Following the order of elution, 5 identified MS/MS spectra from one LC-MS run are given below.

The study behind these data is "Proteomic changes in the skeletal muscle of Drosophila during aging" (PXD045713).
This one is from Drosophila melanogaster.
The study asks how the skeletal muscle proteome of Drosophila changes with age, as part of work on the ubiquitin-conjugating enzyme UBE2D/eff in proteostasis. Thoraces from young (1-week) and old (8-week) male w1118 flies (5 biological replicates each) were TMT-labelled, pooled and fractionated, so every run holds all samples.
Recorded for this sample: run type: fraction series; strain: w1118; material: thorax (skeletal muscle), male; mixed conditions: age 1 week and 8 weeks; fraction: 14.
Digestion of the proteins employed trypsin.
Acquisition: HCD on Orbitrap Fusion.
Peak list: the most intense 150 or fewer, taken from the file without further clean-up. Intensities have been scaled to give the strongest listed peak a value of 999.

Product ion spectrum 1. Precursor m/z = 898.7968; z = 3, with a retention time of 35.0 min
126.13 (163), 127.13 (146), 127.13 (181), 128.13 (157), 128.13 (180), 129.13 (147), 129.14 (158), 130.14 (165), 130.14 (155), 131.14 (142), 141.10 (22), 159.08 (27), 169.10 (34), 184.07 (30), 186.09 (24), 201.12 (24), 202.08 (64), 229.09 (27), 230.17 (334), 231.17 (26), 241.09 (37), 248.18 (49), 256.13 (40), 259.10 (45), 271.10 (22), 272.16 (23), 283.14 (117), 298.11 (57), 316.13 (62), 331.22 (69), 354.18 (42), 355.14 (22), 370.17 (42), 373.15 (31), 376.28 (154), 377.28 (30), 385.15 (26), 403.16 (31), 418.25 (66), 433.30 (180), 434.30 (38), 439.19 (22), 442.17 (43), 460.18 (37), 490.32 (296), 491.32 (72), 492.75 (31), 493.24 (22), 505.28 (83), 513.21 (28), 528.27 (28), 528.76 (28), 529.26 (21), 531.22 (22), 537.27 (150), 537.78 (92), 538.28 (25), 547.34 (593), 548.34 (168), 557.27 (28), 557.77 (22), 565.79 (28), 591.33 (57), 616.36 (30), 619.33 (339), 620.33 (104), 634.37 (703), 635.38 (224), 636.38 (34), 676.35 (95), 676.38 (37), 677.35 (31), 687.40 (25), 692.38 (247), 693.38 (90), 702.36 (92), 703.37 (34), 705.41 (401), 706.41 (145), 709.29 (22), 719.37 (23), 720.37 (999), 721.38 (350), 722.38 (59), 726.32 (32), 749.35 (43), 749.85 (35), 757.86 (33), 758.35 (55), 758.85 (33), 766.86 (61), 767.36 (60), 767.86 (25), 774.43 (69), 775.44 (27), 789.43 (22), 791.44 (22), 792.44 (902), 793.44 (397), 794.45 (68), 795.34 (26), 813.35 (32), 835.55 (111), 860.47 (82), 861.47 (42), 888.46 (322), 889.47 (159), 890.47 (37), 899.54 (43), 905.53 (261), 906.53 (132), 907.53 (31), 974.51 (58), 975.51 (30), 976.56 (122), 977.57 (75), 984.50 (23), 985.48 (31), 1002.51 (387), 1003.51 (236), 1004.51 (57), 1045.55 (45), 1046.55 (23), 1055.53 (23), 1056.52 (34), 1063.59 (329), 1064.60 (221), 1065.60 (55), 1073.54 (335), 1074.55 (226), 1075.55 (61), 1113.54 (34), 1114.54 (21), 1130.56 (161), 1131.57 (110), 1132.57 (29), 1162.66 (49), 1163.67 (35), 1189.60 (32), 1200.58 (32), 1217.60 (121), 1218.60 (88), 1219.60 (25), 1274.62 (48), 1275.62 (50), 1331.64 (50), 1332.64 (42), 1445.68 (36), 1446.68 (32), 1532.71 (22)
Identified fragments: 376.28 y1+; 433.30 y2+; 490.32 y3+; 547.34 y4+; 634.37 y5+; 705.41 y6+; 792.44 y7+; 905.53 y8+; 976.56 y9+; 1063.59 y10+; 1162.66 y11+; 331.22 b1+; 418.25 b2+; 505.28 b3+; 619.33 b4+; 720.37 b5+; 888.46 b7+; 1002.51 b8+; 1073.54 b9+; 1130.56 b10+; 1217.60 b11+; 1274.62 b12+; 1331.64 b13+; 1445.68 b14+; 1532.71 b15+; 616.36 y5-H2O+; 687.40 y6-H2O+; 774.43 y7-H2O+; 702.36 b5-H2O+; 984.50 b8-H2O+; 985.48 b8-NH3+; 1055.53 b9-H2O+; 1056.52 b9-NH3+; 1113.54 b10-NH3+; 1200.58 b11-NH3+; 591.33 a4+; 692.38 a5+; 860.47 a7+; 974.51 a8+; 1045.55 a9+; 1189.60 a11+; 141.10 int. PA-CO; 159.08 int. SA; 169.10 int. PA; 184.07 int. SN-H2O; 186.09 int. AN; 201.12 int. IS; 202.08 int. SN; 229.09 int. GGN; 241.09 int. GNS-H2O; 259.10 int. GNS; 272.16 int. SAI; 283.14 int. PAN; 316.13 int. SGGN; 354.18 int. PANA; 230.17 tag ion; 126.13 reporter; 127.13 reporter; 127.13 reporter; 128.13 reporter; 128.13 reporter; 129.13 reporter; 129.14 reporter; 130.14 reporter; 130.14 reporter; 131.14 reporter; 231.17 tag ion 13C; 377.28 y1+ 13C; 434.30 y2+ 13C; 491.32 y3+ 13C; 548.34 y4+ 13C; 620.33 b4+ 13C; 635.38 y5+ 13C; 636.38 y5+ 13C2; 693.38 a5+ 13C; 703.37 b5-H2O+ 13C; 706.41 y6+ 13C; 721.38 b5+ 13C; 722.38 b5+ 13C2; 775.44 y7-H2O+ 13C; 793.44 y7+ 13C; 794.45 y7+ 13C2; 861.47 a7+ 13C; 889.47 b7+ 13C; 890.47 b7+ 13C2; 906.53 y8+ 13C; 907.53 y8+ 13C2; 975.51 a8+ 13C; 977.57 y9+ 13C; 1003.51 b8+ 13C; 1004.51 b8+ 13C2; 1046.55 a9+ 13C; 1064.60 y10+ 13C; 1065.60 y10+ 13C2; 1074.55 b9+ 13C; 1075.55 b9+ 13C2; 1114.54 b10-NH3+ 13C; 1131.57 b10+ 13C; 1132.57 b10+ 13C2; 1163.67 y11+ 13C; 1218.60 b11+ 13C; 1219.60 b11+ 13C2; 1275.62 b12+ 13C; 1332.64 b13+ 13C; 1446.68 b14+ 13C
Sequence: [+229.1629]-TSSNTPANAGSGGNSVSAISASGGGK[+229.1629]
Certainty: 99%

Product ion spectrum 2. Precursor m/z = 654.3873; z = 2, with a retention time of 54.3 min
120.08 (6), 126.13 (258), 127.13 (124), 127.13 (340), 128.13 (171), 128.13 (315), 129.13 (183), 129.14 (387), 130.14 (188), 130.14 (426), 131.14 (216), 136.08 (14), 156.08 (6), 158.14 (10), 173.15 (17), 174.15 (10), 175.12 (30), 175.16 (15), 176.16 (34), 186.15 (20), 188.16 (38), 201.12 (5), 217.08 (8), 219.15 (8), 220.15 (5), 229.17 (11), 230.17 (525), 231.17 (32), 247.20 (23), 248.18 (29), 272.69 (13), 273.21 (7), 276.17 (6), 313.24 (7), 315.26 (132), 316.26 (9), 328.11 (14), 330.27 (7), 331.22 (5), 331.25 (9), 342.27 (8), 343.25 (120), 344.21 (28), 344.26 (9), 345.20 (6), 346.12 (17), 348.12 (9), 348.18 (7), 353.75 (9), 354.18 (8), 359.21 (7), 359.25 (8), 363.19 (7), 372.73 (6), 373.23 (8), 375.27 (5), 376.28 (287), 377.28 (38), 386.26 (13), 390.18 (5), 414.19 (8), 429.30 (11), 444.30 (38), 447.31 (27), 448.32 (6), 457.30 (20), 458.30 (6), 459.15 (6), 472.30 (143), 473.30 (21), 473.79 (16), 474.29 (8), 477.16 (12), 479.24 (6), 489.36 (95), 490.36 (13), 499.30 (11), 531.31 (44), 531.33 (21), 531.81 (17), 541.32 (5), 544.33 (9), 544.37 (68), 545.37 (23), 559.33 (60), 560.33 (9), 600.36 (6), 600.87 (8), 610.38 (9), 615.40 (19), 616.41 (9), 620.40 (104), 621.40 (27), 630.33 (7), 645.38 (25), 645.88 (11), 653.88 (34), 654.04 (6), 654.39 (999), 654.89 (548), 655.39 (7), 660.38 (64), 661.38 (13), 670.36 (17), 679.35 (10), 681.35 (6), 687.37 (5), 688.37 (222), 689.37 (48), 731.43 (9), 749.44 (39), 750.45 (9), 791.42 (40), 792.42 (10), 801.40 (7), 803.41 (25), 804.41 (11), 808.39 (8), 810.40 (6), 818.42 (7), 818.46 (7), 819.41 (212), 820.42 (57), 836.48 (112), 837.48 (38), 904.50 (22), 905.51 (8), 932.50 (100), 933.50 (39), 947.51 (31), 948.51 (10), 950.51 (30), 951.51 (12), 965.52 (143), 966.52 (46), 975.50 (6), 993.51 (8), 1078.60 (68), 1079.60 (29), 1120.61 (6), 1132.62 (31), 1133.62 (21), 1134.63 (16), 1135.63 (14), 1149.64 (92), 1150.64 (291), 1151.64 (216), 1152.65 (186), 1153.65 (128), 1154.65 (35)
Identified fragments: 376.28 y1+; 489.36 y2+; 620.40 y3+; 749.44 y4+; 836.48 y5+; 965.52 y6+; 343.25 b1+; 472.30 b2+; 559.33 b3+; 688.37 b4+; 819.41 b5+; 932.50 b6+; 359.25 y1-NH3+; 731.43 y4-H2O+; 818.46 y5-H2O+; 947.51 y6-H2O+; 541.32 b3-H2O+; 670.36 b4-H2O+; 801.40 b5-H2O+; 315.26 a1+; 444.30 a2+; 531.33 a3+; 660.38 a4+; 791.42 a5+; 904.50 a6+; 645.38 prec-H2O++; 654.39 prec++; 217.08 int. ES; 328.11 int. ESE-H2O; 346.12 int. ESE; 348.12 int. SEM; 477.16 int. ESEM; 230.17 tag ion; 126.13 reporter; 127.13 reporter; 127.13 reporter; 128.13 reporter; 128.13 reporter; 129.13 reporter; 129.14 reporter; 130.14 reporter; 130.14 reporter; 131.14 reporter; 231.17 tag ion 13C; 316.26 a1+ 13C; 344.26 b1+ 13C; 377.28 y1+ 13C; 473.30 b2+ 13C; 490.36 y2+ 13C; 560.33 b3+ 13C; 621.40 y3+ 13C; 645.88 prec-H2O++ 13C; 654.89 prec++ 13C; 655.39 prec++ 13C2; 661.38 a4+ 13C; 689.37 b4+ 13C; 750.45 y4+ 13C; 792.42 a5+ 13C; 820.42 b5+ 13C; 837.48 y5+ 13C; 905.51 a6+ 13C; 933.50 b6+ 13C; 948.51 y6-H2O+ 13C; 966.52 y6+ 13C
Sequence: [+229.1629]-IESEMIK[+229.1629]
Certainty: 99%

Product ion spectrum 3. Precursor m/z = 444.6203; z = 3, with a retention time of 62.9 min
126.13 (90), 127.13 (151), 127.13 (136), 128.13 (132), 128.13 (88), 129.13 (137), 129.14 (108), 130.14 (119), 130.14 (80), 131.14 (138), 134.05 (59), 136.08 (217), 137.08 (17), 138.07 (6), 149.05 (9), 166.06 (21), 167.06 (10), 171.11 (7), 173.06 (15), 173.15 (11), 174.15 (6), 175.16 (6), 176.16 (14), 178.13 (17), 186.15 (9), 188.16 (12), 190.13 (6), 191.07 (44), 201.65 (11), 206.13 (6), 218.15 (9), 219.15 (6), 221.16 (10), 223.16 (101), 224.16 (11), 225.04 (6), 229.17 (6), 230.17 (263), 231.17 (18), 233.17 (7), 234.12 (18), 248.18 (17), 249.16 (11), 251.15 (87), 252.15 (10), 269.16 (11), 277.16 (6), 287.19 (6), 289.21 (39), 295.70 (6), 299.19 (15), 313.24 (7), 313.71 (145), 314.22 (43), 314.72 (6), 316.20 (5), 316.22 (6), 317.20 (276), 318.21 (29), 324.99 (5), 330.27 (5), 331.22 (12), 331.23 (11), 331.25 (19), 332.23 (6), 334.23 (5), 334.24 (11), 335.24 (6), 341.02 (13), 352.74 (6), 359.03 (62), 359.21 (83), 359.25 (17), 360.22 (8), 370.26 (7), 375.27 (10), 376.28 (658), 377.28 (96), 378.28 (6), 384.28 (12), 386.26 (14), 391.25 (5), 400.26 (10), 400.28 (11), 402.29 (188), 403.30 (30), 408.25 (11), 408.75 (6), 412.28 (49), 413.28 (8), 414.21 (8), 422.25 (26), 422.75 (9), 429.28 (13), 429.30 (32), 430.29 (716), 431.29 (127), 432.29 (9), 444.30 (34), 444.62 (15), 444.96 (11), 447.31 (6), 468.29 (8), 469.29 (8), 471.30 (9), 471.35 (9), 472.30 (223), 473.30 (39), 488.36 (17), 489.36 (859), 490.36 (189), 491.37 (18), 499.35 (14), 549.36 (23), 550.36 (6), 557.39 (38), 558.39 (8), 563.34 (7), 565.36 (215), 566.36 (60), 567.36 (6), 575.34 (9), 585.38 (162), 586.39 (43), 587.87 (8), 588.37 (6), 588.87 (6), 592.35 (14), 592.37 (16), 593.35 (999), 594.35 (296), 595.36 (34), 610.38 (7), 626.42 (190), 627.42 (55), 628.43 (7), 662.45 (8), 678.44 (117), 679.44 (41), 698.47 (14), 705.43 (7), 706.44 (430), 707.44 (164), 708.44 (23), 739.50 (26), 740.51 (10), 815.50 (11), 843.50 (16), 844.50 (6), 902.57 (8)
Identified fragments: 376.28 y1+; 489.36 y2+; 626.42 y3+; 313.71 y3++; 739.50 y4+; 370.26 y4++; 902.57 y5+; 317.20 b1+; 430.29 b2+; 593.35 b3+; 706.44 b4+; 843.50 b5+; 422.25 b5++; 359.25 y1-NH3+; 471.35 y2-H2O+; 412.28 b2-H2O+; 575.34 b3-H2O+; 289.21 a1+; 402.29 a2+; 565.36 a3+; 678.44 a4+; 815.50 a5+; 444.62 prec+++; 223.16 int. LH-CO; 249.16 int. IY-CO; 251.15 int. LH; 277.16 int. IY; 414.21 int. YLH; 136.08 Y immonium; 230.17 tag ion; 126.13 reporter; 127.13 reporter; 127.13 reporter; 128.13 reporter; 128.13 reporter; 129.13 reporter; 129.14 reporter; 130.14 reporter; 130.14 reporter; 131.14 reporter; 137.08 Y immonium 13C; 224.16 int. LH-CO 13C; 231.17 tag ion 13C; 252.15 int. LH 13C; 314.22 y3++ 13C; 314.72 y3++ 13C2; 318.21 b1+ 13C; 377.28 y1+ 13C; 378.28 y1+ 13C2; 403.30 a2+ 13C; 413.28 b2-H2O+ 13C; 422.75 b5++ 13C; 431.29 b2+ 13C; 432.29 b2+ 13C2; 444.96 prec+++ 13C; 490.36 y2+ 13C; 491.37 y2+ 13C2; 566.36 a3+ 13C; 567.36 a3+ 13C2; 594.35 b3+ 13C; 595.36 b3+ 13C2; 627.42 y3+ 13C; 628.43 y3+ 13C2; 679.44 a4+ 13C; 707.44 b4+ 13C; 708.44 b4+ 13C2; 740.51 y4+ 13C; 844.50 b5+ 13C
Sequence: [+229.1629]-SIYLHLK[+229.1629]
Certainty: 99%

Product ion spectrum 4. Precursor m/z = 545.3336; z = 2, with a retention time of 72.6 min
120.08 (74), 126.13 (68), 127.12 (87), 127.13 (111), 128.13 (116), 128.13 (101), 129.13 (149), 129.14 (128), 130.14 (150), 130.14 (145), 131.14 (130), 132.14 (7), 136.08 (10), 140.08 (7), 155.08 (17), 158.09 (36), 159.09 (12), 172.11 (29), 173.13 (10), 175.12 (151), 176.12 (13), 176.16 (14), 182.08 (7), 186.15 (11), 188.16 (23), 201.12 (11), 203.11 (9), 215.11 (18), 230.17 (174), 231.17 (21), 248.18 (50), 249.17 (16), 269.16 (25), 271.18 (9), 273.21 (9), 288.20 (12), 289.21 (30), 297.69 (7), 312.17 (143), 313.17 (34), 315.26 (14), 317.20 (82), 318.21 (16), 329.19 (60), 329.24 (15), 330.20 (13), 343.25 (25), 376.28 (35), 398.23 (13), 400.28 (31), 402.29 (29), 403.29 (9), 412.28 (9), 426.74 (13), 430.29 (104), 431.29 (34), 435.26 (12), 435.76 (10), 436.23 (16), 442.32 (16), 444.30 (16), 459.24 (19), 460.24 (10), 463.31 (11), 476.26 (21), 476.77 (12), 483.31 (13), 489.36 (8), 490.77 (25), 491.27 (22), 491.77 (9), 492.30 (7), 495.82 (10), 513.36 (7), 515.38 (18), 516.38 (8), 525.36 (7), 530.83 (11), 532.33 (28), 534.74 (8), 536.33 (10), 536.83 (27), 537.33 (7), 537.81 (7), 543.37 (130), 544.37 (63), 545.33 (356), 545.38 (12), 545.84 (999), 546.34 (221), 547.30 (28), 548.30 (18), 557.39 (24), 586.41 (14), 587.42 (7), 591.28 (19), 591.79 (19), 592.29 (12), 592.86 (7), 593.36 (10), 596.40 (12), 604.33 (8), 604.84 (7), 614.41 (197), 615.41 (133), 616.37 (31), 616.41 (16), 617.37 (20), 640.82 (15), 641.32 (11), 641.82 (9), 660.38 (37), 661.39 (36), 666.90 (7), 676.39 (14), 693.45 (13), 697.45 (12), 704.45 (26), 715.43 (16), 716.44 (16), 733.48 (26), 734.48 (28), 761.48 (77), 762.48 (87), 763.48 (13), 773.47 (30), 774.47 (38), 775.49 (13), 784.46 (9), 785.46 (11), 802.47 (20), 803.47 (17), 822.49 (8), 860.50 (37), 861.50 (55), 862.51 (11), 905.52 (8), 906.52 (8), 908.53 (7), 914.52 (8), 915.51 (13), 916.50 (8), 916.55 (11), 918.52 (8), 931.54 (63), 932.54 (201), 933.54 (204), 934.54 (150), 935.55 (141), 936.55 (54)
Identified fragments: 175.12 y1+; 329.19 y3+; 476.26 y4+; 547.30 y5+; 660.38 y6+; 773.47 y7+; 317.20 b1+; 430.29 b2+; 543.37 b3+; 614.41 b4+; 761.48 b5+; 158.09 y1-NH3+; 215.11 y2-NH3+; 312.17 y3-NH3+; 459.24 y4-NH3+; 412.28 b2-H2O+; 525.36 b3-H2O+; 596.40 b4-H2O+; 289.21 a1+; 402.29 a2+; 515.38 a3+; 586.41 a4+; 733.48 a5+; 536.33 prec-H2O++; 545.33 prec++; 155.08 int. PG; 120.08 F immonium; 230.17 tag ion; 126.13 reporter; 127.12 reporter; 127.13 reporter; 128.13 reporter; 128.13 reporter; 129.13 reporter; 129.14 reporter; 130.14 reporter; 130.14 reporter; 131.14 reporter; 132.14 reporter 13C; 176.12 y1+ 13C; 231.17 tag ion 13C; 313.17 y3-NH3+ 13C; 318.21 b1+ 13C; 330.20 y3+ 13C; 403.29 a2+ 13C; 431.29 b2+ 13C; 460.24 y4-NH3+ 13C; 516.38 a3+ 13C; 544.37 b3+ 13C; 545.38 b3+ 13C2; 548.30 y5+ 13C; 587.42 a4+ 13C; 615.41 b4+ 13C; 616.41 b4+ 13C2
Sequence: [+229.1629]-SLLAFPGR
Certainty: 99%

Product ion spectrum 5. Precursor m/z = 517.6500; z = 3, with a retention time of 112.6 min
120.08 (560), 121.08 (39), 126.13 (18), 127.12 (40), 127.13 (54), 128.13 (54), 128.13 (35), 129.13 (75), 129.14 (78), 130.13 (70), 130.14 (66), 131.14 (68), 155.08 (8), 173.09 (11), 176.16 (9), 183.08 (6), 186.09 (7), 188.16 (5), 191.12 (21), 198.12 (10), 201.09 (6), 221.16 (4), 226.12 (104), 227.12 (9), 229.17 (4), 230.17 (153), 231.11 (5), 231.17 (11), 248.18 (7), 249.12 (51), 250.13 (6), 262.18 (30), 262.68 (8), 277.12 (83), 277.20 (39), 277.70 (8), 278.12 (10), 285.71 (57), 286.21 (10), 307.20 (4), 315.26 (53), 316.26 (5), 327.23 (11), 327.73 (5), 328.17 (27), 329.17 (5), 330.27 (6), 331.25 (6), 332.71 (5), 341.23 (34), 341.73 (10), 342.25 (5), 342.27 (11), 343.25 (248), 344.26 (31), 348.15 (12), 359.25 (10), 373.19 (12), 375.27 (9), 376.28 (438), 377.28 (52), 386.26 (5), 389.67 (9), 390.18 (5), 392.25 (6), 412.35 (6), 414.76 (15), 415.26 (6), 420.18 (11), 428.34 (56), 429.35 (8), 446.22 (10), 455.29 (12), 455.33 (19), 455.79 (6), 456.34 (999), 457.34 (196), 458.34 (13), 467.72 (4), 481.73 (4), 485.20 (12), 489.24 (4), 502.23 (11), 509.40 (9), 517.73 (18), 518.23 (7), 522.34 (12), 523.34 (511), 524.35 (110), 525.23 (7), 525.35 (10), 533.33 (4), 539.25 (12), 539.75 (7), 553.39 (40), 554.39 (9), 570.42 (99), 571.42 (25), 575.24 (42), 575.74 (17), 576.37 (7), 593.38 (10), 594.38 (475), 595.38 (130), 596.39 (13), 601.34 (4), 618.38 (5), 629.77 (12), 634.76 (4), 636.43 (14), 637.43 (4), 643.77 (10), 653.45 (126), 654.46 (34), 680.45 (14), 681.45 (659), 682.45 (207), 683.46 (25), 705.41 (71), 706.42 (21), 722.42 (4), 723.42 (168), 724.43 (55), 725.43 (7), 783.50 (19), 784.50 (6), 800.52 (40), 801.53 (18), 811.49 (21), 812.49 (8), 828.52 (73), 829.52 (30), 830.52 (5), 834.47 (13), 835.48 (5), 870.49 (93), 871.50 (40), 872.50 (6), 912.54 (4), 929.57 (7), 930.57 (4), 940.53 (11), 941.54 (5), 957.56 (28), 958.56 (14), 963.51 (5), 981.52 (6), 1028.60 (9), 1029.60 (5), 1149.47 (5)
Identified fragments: 376.28 y1+; 523.34 y2+; 262.18 y2++; 594.38 y3+; 723.42 y4+; 870.49 y5+; 343.25 b1+; 456.34 b2+; 553.39 b3+; 681.45 b4+; 828.52 b5+; 957.56 b6+; 1028.60 b7+; 359.25 y1-NH3+; 576.37 y3-H2O+; 705.41 y4-H2O+; 981.52 y6-NH3+; 811.49 b5-NH3+; 940.53 b6-NH3+; 315.26 a1+; 428.34 a2+; 653.45 a4+; 800.52 a5+; 929.57 a6+; 173.09 int. EA-CO; 183.08 int. EA-H2O; 198.12 int. PQ-CO; 201.09 int. EA; 226.12 int. PQ; 249.12 int. FE-CO; 277.12 int. FE; 348.15 int. FEA; 373.19 int. PQF; 502.23 int. PQFE; 120.08 F immonium; 230.17 tag ion; 126.13 reporter; 127.12 reporter; 127.13 reporter; 128.13 reporter; 128.13 reporter; 129.13 reporter; 129.14 reporter; 130.13 reporter; 130.14 reporter; 131.14 reporter; 121.08 F immonium 13C; 227.12 int. PQ 13C; 231.17 tag ion 13C; 250.13 int. FE-CO 13C; 262.68 y2++ 13C; 278.12 int. FE 13C; 316.26 a1+ 13C; 344.26 b1+ 13C; 377.28 y1+ 13C; 429.35 a2+ 13C; 457.34 b2+ 13C; 458.34 b2+ 13C2; 524.35 y2+ 13C; 525.35 y2+ 13C2; 554.39 b3+ 13C; 595.38 y3+ 13C; 596.39 y3+ 13C2; 654.46 a4+ 13C; 682.45 b4+ 13C; 683.46 b4+ 13C2; 706.42 y4-H2O+ 13C; 724.43 y4+ 13C; 725.43 y4+ 13C2; 801.53 a5+ 13C; 812.49 b5-NH3+ 13C; 829.52 b5+ 13C; 830.52 b5+ 13C2; 871.50 y5+ 13C; 872.50 y5+ 13C2; 930.57 a6+ 13C; 941.54 b6-NH3+ 13C; 958.56 b6+ 13C; 1029.60 b7+ 13C
Sequence: [+229.1629]-LLPQFEAFK[+229.1629]
Certainty: 99%